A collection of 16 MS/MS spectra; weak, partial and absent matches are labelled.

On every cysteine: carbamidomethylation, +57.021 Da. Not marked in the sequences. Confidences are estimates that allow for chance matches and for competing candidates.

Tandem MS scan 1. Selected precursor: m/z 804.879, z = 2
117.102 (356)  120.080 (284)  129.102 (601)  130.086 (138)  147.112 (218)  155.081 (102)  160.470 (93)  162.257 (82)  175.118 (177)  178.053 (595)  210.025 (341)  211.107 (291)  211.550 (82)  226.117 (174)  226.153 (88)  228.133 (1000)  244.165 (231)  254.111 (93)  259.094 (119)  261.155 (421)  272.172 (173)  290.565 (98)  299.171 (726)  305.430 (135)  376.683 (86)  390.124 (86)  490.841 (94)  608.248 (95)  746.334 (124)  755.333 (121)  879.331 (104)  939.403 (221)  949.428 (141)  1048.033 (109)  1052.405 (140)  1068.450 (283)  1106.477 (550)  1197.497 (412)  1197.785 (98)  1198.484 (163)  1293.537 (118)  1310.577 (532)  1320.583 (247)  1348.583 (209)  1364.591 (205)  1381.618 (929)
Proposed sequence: VQALEEANNDLENK and a sodium ion in place of a proton (+21.982 Da), position not fixed by the fragments
Assignment confidence: 90%
Protein's organism: Homo sapiens
Measured neutral mass: 1607.743 Da
Peak identities:
* 129.102 = y1-H2O
* 130.086 = y1-NH3
* 147.112 = y1
* 211.107 = b2-NH3
* 228.133 = b2
* 259.094 = internal-EE
* 261.155 = y2
* 299.171 = b3
* 746.334 = y13-H2O++
* 755.333 = y13++
* 939.403 = y8
* 1068.450 = y9
* 1106.477 = b10
* 1197.497 = y10
* 1293.537 = y11-NH3
* 1310.577 = y11
* 1348.583 = b12
* 1364.591 = y12-NH3
* 1381.618 = y12

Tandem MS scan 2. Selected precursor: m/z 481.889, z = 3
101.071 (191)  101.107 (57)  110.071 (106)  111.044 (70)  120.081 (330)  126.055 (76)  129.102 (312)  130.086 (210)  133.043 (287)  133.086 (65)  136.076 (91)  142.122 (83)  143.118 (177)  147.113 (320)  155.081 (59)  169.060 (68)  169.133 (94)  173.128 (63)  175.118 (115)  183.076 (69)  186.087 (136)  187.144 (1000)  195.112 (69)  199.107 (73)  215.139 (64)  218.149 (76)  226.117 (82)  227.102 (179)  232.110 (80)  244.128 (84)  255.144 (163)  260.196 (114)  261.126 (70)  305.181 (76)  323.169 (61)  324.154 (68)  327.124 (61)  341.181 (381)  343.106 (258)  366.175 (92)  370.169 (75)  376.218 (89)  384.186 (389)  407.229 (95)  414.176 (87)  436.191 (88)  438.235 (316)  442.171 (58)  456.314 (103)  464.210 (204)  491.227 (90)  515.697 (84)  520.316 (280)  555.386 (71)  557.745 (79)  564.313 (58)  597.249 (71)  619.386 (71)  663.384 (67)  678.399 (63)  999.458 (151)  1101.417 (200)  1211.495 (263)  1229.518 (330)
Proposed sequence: TIDDLEETLASAK and a calcium ion in place of two protons (+37.947 Da), position not fixed by the fragments
Assignment confidence: 90%
Protein's organism: Rattus norvegicus
Measured neutral mass: 1442.645 Da
Peak identities:
* 101.107 = imm(K)
* 129.102 = y1-H2O
* 130.086 = y1-NH3
* 147.113 = y1
* 187.144 = a2
* 215.139 = b2
* 218.149 = y2
* 305.181 = y3
* 376.218 = y4
* 491.227 = y9-H2O++
* 557.745 = y10++
* 999.458 = y9
* 1229.518 = y11

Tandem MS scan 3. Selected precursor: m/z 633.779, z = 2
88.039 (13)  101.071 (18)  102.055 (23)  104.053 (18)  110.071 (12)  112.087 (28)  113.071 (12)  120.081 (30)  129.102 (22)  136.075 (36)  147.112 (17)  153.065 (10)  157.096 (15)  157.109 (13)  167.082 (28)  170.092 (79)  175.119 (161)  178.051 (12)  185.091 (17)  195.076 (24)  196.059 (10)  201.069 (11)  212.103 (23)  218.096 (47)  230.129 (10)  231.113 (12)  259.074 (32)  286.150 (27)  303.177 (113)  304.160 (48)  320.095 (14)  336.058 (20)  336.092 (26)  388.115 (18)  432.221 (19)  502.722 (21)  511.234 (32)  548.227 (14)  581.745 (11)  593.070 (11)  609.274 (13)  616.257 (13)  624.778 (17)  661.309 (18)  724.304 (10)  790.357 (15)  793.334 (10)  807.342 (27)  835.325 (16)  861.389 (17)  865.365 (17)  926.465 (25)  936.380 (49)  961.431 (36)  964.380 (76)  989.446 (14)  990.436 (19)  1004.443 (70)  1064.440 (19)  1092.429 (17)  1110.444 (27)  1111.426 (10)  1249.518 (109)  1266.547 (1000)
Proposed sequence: AAYDNWNEQR
Assignment confidence: 30%
Measured neutral mass: 1265.543 Da
Peak identities:
* 88.039 = imm(D)
* 101.071 = imm(Q)
* 102.055 = imm(E)
* 112.087 = imm(R-NH3)
* 136.075 = imm(Y)
* 157.109 = y1-H2O
* 175.119 = y1
* 286.150 = y2-NH3
* 303.177 = y2
* 432.221 = y3
* 624.778 = precursor-H2O++
* 807.342 = a7
* 835.325 = b7
* 936.380 = a8
* 961.431 = y7
* 964.380 = b8
* 1064.440 = a9
* 1092.429 = b9
* 1266.547 = precursor

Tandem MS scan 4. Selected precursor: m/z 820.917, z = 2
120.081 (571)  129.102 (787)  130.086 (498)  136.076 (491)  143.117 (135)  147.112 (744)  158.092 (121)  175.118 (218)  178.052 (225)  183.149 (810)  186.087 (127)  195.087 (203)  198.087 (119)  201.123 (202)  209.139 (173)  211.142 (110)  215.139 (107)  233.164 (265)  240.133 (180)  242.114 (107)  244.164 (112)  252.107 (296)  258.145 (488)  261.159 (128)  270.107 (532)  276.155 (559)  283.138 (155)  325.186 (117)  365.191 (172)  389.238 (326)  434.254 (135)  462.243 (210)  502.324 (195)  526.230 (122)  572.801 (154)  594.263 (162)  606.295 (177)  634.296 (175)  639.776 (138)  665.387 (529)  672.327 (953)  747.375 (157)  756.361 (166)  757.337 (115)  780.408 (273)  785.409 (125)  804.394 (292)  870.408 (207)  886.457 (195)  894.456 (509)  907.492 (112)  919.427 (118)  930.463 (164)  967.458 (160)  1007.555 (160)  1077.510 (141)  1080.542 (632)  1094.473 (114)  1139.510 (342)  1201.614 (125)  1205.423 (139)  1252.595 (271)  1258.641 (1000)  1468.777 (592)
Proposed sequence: GDPIGGHINN[Deamidated]YLLEK
Assignment confidence: 95%
Protein's organism: Rattus norvegicus
Measured neutral mass: 1639.819 Da
Peak identities:
* 129.102 = y1-H2O
* 130.086 = y1-NH3
* 136.076 = imm(Y)
* 147.112 = y1
* 183.149 = internal-PI-CO
* 195.087 = internal-GH
* 211.142 = internal-PI
* 242.114 = a3
* 252.107 = internal-GGH
* 258.145 = y2-H2O
* 270.107 = b3
* 276.155 = y2
* 325.186 = internal-PIGG
* 365.191 = internal-HIN
* 389.238 = y3
* 462.243 = internal-PIGGH
* 502.324 = y4
* 572.801 = y9++
* 606.295 = a7
* 634.296 = b7
* 665.387 = y5
* 747.375 = b8
* 780.408 = y6
* 894.456 = y7
* 1139.510 = b11
* 1201.614 = y10
* 1252.595 = b12
* 1258.641 = y11
* 1468.777 = y13

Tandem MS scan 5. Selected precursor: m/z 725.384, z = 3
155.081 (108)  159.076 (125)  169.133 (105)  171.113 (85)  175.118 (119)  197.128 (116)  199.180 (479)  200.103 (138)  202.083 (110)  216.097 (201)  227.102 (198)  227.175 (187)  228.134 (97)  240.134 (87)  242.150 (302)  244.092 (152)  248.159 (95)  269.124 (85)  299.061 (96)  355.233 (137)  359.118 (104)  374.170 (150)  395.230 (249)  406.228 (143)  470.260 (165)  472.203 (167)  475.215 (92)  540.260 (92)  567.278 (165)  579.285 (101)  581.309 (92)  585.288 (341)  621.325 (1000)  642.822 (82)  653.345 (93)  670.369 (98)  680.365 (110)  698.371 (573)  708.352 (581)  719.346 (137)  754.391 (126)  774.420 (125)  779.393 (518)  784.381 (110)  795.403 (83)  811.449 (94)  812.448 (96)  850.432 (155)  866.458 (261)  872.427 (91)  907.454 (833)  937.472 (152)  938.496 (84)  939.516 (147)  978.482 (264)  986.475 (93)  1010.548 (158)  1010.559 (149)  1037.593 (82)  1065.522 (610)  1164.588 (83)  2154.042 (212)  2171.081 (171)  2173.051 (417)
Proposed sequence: LLDDGALLQAVSAGAASPEFTK
Assignment confidence: 99%
Protein's organism: Rattus norvegicus
Measured neutral mass: 2173.130 Da
Peak identities:
* 159.076 = internal-SA
* 171.113 = internal-AV
* 199.180 = a2
* 200.103 = internal-QA
* 216.097 = internal-SAG
* 227.102 = internal-PE
* 227.175 = b2
* 242.150 = internal-LQ
* 244.092 = internal-DGA
* 248.159 = y2
* 355.233 = internal-LLQ
* 359.118 = internal-DDGA
* 374.170 = internal-PEF
* 395.230 = y3
* 475.215 = internal-PEFT
* 567.278 = b6-H2O
* 585.288 = b6
* 621.325 = y5
* 680.365 = b7-H2O
* 698.371 = b7
* 708.352 = y6
* 779.393 = y7
* 811.449 = b8
* 812.448 = b8 M+1
* 850.432 = y8
* 907.454 = y9
* 939.516 = b9
* 978.482 = y10
* 1010.548 = b10
* 1065.522 = y11
* 1164.588 = y12

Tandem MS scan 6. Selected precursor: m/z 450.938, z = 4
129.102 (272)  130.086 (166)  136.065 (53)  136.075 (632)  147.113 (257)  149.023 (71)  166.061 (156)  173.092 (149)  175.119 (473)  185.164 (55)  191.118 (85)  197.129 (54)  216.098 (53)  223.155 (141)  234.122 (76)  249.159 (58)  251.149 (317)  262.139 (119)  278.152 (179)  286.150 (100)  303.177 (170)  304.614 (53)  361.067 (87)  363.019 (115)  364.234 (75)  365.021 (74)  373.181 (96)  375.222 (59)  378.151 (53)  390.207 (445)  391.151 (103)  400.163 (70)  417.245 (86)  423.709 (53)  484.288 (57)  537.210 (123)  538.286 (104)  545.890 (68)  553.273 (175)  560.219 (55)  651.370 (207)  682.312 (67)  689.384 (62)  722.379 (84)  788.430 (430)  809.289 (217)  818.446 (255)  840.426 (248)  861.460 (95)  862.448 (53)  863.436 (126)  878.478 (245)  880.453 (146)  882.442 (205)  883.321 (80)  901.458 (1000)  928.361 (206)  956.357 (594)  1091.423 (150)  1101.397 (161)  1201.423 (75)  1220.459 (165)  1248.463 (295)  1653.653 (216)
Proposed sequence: FAQHGTFEYEYSQR, carrying a calcium ion in place of two protons (+37.947 Da) at an undetermined site
Assignment confidence: 90%
Measured neutral mass: 1799.723 Da
Peak identities:
* 136.075 = imm(Y)
* 175.119 = y1
* 191.118 = a2
* 286.150 = y2-NH3
* 303.177 = y2
* 373.181 = y3-NH3
* 390.207 = y3
* 553.273 = y4
* 560.219 = b9++
* 682.312 = y5
* 928.361 = a8
* 956.357 = b8
* 1101.397 = b9-H2O
* 1220.459 = a10
* 1248.463 = b10
* 1653.653 = y13

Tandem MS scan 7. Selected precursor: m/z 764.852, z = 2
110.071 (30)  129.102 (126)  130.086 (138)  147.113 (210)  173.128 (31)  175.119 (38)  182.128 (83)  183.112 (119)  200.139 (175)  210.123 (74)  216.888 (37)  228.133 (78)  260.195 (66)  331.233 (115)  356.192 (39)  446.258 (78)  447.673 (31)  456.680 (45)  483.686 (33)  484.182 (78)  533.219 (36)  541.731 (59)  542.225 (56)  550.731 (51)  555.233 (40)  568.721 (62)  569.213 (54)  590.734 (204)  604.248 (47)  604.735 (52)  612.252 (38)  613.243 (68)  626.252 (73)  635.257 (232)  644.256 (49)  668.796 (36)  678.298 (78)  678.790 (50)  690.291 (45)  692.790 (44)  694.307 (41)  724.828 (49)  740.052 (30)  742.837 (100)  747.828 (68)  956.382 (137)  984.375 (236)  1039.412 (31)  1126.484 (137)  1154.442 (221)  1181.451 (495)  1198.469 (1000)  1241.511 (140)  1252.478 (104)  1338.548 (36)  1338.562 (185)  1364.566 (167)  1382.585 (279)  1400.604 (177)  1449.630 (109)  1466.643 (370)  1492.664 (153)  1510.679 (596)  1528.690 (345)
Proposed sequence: QVQSLTCEVDALK and a calcium ion in place of two protons (+37.947 Da), position not fixed by the fragments
Assignment confidence: 90%
Protein's organism: Rattus norvegicus
Measured neutral mass: 1527.689 Da
Peak identities:
* 129.102 = y1-H2O
* 130.086 = y1-NH3
* 147.113 = y1
* 200.139 = a2
* 210.123 = b2-H2O
* 228.133 = b2
* 260.195 = y2
* 331.233 = y3
* 356.192 = b3
* 446.258 = y4
* 694.307 = y6-H2O
* 956.382 = a8
* 984.375 = b8
* 1181.451 = b10-NH3
* 1198.469 = b10
* 1252.478 = b11-NH3
* 1364.566 = b12-H2O
* 1382.585 = b12
* 1528.690 = precursor

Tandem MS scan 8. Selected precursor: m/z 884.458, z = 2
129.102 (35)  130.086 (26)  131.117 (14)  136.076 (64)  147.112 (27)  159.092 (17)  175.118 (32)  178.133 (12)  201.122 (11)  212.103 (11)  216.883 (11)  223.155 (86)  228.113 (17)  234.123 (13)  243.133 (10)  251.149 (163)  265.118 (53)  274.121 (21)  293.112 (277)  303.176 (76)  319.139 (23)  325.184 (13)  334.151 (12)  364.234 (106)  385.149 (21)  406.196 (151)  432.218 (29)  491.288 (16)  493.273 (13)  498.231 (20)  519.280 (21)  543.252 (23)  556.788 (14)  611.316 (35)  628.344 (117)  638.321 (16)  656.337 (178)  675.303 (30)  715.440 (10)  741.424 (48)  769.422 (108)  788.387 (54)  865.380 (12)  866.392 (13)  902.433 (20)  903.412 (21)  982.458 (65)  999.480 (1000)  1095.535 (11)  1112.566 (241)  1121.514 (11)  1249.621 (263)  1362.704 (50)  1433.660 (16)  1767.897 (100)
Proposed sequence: YEILHLPNLNEEQR
Assignment confidence: 99%
Protein's organism: Staphylococcus aureus
Measured neutral mass: 1766.901 Da
Peak identities:
* 136.076 = imm(Y)
* 175.118 = y1
* 212.103 = internal-PN
* 223.155 = internal-LH-CO
* 243.133 = internal-EI
* 251.149 = internal-LH
* 265.118 = a2
* 293.112 = b2
* 303.176 = y2
* 325.184 = internal-LPN
* 364.234 = internal-ILH
* 406.196 = b3
* 432.218 = y3
* 491.288 = a4
* 493.273 = internal-EILH
* 519.280 = b4
* 543.252 = y4-H2O
* 556.788 = y9++
* 628.344 = a5
* 638.321 = b5-H2O
* 656.337 = b5
* 675.303 = y5
* 741.424 = a6
* 769.422 = b6
* 788.387 = y6
* 902.433 = y7
* 982.458 = y8-NH3
* 999.480 = y8
* 1095.535 = y9-NH3
* 1112.566 = y9
* 1249.621 = y10
* 1362.704 = y11
* 1767.897 = precursor

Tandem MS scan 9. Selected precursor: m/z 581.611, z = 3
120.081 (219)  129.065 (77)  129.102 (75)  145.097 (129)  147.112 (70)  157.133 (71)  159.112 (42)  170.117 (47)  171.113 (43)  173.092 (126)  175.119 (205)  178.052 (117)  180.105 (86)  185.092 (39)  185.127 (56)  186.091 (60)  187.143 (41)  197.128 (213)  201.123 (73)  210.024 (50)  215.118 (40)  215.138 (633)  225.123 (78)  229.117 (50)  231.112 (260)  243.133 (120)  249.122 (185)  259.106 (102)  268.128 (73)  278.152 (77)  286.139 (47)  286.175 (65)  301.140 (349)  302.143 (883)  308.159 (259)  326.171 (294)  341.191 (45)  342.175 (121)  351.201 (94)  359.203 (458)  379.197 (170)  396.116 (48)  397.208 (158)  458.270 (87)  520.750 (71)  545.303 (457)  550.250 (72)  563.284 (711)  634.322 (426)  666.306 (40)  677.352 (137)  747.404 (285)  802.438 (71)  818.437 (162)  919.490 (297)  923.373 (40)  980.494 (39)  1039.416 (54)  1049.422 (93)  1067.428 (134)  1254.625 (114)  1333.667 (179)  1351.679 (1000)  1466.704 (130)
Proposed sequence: EFDPTITDGSLSVPSR and a sodium ion in place of a proton (+21.982 Da), position not fixed by the fragments
Assignment confidence: 90%
Protein's organism: Rattus norvegicus
Measured neutral mass: 1741.811 Da
Peak identities:
* 120.081 = imm(F)
* 175.119 = y1
* 180.105 = y3++
* 249.122 = a2
* 259.106 = b2-H2O
* 341.191 = y3-H2O
* 342.175 = y3-NH3
* 359.203 = y3
* 458.270 = y4
* 520.750 = y10++
* 545.303 = y5
* 550.250 = internal-PTITD[Cation:Na]
* 802.438 = y8
* 923.373 = b8-H2O
* 1067.428 = b10-H2O
* 1254.625 = y12
* 1333.667 = y13-H2O
* 1351.679 = y13
* 1466.704 = y14

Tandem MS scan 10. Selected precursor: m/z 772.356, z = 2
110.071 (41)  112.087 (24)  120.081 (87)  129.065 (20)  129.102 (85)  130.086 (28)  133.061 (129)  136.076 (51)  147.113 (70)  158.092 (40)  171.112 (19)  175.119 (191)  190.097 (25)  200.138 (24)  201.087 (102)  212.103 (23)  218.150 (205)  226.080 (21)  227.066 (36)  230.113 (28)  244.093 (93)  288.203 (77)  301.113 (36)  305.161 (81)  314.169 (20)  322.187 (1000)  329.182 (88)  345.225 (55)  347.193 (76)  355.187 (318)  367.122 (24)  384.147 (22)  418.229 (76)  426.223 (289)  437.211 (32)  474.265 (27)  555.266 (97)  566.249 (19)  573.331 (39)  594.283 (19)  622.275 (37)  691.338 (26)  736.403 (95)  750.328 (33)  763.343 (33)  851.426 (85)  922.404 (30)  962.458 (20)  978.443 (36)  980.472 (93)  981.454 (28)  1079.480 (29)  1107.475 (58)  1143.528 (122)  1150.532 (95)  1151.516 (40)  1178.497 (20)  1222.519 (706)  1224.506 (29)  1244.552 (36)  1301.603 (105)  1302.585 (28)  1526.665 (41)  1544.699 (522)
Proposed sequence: AGTQIENIEEDFR, carrying a sodium ion in place of a proton (+21.982 Da) at an undetermined site
Assignment confidence: 90%
Measured neutral mass: 1542.697 Da
Peak identities:
* 112.087 = imm(R-NH3)
* 120.081 = imm(F)
* 129.065 = b2
* 158.092 = y1-NH3
* 175.119 = y1
* 212.103 = b3-H2O
* 230.113 = b3
* 305.161 = y2-NH3
* 322.187 = y2
* 437.211 = y3
* 566.249 = y4
* 594.283 = a6
* 622.275 = b6
* 763.343 = precursor-H2O++
* 922.404 = y7
* 978.443 = b9
* 1107.475 = b10
* 1222.519 = b11

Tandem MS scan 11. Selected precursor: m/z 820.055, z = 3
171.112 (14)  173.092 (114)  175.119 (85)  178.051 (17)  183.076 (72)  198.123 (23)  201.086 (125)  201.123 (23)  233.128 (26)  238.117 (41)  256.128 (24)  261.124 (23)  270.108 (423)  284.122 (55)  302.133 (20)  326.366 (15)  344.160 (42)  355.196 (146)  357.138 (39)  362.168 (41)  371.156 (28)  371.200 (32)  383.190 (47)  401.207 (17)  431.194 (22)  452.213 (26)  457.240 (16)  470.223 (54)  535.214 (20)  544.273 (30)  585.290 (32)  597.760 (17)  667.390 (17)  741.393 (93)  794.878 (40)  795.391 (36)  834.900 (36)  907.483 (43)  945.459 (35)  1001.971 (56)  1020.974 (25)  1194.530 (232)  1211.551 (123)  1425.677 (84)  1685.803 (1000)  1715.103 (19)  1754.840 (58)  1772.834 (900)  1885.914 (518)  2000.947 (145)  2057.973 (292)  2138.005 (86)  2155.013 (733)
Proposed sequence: EATPGDISPYTIPEEDRHCIR as its M+2 isotope
Assignment confidence: 99%
Measured neutral mass: 2457.143 Da (M+2 peak)
Peak identities:
* 173.092 = a2
* 175.119 = y1
* 183.076 = b2-H2O
* 201.086 = b2
* 201.123 = internal-IS
* 233.128 = internal-PY-CO
* 238.117 = internal-TPG-H2O
* 256.128 = internal-TPG
* 261.124 = internal-PY
* 270.108 = internal-PGD
* 284.122 = b3-H2O
* 302.133 = b3
* 344.160 = internal-PYT-H2O
* 362.168 = internal-PYT
* 371.156 = internal-TPGD
* 371.200 = y5++
* 383.190 = internal-PGDI
* 470.223 = internal-PGDIS
* 585.290 = y4
* 741.393 = y5
* 794.878 = y12++
* 834.900 = y13-NH3++
* 1020.974 = y17-NH3++
* 1194.530 = y9-NH3
* 1211.551 = y9
* 1425.677 = y11
* 1685.803 = y13
* 1772.834 = y14
* 1885.914 = y15
* 2000.947 = y16
* 2057.973 = y17
* 2138.005 = y18-NH3
* 2155.013 = y18

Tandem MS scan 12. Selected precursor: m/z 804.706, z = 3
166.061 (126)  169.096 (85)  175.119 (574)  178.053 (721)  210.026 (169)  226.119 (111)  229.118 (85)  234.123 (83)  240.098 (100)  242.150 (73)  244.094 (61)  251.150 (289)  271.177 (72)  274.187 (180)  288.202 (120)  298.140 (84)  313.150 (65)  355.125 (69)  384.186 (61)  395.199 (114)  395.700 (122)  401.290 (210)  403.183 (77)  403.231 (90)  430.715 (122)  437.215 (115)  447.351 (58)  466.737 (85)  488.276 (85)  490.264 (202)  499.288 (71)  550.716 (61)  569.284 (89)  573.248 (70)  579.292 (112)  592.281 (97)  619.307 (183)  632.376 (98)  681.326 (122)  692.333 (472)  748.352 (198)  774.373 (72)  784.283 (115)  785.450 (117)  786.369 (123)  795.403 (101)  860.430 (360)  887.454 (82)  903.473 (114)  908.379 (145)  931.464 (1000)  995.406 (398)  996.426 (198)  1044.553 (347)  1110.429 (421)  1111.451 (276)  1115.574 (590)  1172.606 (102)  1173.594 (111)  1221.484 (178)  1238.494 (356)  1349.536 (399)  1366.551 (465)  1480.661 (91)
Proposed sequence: IHPEASGPAAIQQDSCEESEVR as its M+2 isotope
Assignment confidence: 99%
Protein's organism: Rattus norvegicus
Measured neutral mass: 2411.096 Da (M+2 peak)
Peak identities:
* 169.096 = internal-PA
* 175.119 = y1
* 226.119 = internal-GPA
* 229.118 = internal-EV
* 242.150 = internal-IQ
* 244.094 = internal-QD
* 251.150 = b2
* 274.187 = y2
* 298.140 = internal-PEA
* 313.150 = internal-ASGP
* 395.199 = b8++
* 395.700 = b8++ M+1
* 403.231 = y3
* 430.715 = b9++
* 490.264 = y4
* 619.307 = y5
* 692.333 = b7
* 748.352 = y6
* 860.430 = b9
* 903.473 = a10
* 908.379 = y7
* 931.464 = b10
* 995.406 = y8
* 1044.553 = b11
* 1110.429 = y9
* 1172.606 = b12
* 1221.484 = y10-NH3
* 1238.494 = y10
* 1349.536 = y11-NH3
* 1366.551 = y11

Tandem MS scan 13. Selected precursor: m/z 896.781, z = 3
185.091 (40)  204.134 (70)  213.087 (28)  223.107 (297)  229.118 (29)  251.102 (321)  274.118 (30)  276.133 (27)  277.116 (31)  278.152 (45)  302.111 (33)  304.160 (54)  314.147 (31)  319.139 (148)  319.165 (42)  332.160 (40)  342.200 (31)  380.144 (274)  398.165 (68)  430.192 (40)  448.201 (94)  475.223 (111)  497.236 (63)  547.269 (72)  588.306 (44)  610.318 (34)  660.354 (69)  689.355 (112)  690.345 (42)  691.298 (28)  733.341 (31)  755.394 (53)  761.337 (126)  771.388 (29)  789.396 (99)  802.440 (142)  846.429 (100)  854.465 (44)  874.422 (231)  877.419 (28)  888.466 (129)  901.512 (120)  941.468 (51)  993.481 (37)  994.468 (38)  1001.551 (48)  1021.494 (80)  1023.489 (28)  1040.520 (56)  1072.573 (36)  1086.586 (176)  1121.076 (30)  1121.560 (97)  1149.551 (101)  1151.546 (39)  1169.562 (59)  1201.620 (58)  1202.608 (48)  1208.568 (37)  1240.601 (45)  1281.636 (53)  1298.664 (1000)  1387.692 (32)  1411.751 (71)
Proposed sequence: NGFEPASLKEEVGEEAIVELVEN[Deamidated]GK
Assignment confidence: 99%
Protein's organism: Rattus norvegicus
Measured neutral mass: 2687.321 Da
Peak identities:
* 204.134 = y2
* 302.111 = b3-NH3
* 319.139 = b3
* 319.165 = y3
* 430.192 = y4-H2O
* 448.201 = y4
* 547.269 = y5
* 660.354 = y6
* 771.388 = y7-H2O
* 789.396 = y7
* 888.466 = y8
* 941.468 = b18-H2O++
* 1001.551 = y9
* 1072.573 = y10
* 1121.076 = b21++
* 1201.620 = y11
* 1387.692 = y13

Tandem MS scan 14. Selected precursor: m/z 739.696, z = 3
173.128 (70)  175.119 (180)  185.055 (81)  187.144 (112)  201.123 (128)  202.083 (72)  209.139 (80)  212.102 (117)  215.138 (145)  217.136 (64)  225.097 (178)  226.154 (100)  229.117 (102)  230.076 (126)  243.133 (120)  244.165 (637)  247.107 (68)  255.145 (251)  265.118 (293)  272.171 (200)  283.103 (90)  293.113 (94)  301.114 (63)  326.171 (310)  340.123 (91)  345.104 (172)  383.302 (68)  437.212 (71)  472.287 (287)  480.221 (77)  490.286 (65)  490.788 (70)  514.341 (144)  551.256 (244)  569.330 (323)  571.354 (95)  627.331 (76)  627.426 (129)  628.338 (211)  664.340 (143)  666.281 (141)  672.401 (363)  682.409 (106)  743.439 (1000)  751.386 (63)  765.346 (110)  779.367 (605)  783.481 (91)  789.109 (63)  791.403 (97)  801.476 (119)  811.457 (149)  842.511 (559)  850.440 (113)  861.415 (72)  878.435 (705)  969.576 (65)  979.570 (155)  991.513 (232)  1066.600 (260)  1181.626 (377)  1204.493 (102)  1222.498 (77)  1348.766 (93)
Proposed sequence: EYFGQFGEIEAIELPIDPK with a sodium ion in place of a proton (+21.982 Da) (unlocalised)
Assignment confidence: 40%
Measured neutral mass: 2216.066 Da
Peak identities:
* 226.154 = y2-H2O
* 244.165 = y2
* 265.118 = a2
* 293.113 = b2
* 569.330 = y5
* 682.409 = y6
* 811.457 = y7
* 1204.493 = b10-H2O
* 1222.498 = b10

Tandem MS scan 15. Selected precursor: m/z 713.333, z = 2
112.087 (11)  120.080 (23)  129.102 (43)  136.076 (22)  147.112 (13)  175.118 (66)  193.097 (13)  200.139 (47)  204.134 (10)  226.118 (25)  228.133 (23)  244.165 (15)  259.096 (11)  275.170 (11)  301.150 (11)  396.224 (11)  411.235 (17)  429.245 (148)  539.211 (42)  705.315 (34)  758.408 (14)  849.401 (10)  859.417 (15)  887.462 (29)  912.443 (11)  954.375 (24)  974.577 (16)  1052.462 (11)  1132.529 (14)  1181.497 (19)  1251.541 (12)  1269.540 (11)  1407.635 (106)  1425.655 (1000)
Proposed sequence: NLSSDEATNPISR + a sodium ion in place of a proton (+21.982 Da) (site open)
Assignment confidence: 40%
Measured neutral mass: 1424.651 Da
Peak identities:
* 112.087 = imm(R-NH3)
* 175.118 = y1
* 200.139 = a2
* 228.133 = b2
* 539.211 = b5
* 758.408 = y7
* 887.462 = y8
* 954.375 = b9
* 1181.497 = y11-NH3
* 1251.541 = b12
* 1425.655 = precursor

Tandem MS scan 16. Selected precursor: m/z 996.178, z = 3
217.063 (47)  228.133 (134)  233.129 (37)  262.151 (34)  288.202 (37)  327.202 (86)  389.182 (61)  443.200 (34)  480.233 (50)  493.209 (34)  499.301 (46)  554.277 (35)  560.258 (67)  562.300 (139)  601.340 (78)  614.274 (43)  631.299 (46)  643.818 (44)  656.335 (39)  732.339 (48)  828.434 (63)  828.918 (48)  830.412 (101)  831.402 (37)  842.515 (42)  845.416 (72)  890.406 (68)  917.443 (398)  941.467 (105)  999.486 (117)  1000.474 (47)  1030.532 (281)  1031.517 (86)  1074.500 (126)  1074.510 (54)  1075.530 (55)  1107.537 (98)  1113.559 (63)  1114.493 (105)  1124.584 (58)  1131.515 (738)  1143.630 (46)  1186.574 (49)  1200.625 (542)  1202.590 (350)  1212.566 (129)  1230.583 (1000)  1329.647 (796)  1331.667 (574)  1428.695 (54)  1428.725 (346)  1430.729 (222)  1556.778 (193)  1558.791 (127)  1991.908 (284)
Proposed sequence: HVDAHATLNDGVVVQVMGLLSNN[Deamidated]NQALR
Assignment confidence: 70%
Could also be: HVDAHATLNDGVVVQVMGLLSN[Deamidated]NNQALR (25%)
Protein's organism: Rattus norvegicus
Measured neutral mass: 2985.512 Da
Peak identities (best match):
* 228.133 = internal-LN
* 288.202 = y2
* 327.202 = internal-VVQ
* 480.233 = b9++
* 560.258 = b5
* 601.340 = y5
* 631.299 = b6
* 656.335 = b13-H2O++
* 732.339 = b7
* 828.434 = b16++
* 830.412 = y7
* 845.416 = b8
* 917.443 = y8
* 941.467 = b9-H2O
* 1030.532 = y9
* 1074.500 = b10
* 1114.493 = b11-NH3
* 1131.515 = b11
* 1143.630 = y10
* 1200.625 = y11
* 1202.590 = a12
* 1212.566 = b12-H2O
* 1230.583 = b12
* 1329.647 = b13
* 1331.667 = y12
* 1428.725 = b14
* 1430.729 = y13
* 1556.778 = b15
* 1558.791 = y14

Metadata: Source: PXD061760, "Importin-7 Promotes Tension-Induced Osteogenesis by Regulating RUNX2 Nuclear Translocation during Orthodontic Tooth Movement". Material from Rattus norvegicus was analysed. Proteins were digested with trypsin. Mass spectrometer: Q Exactive. Fragment m/z values are singly charged equivalents where a charge could be assigned, and as recorded otherwise.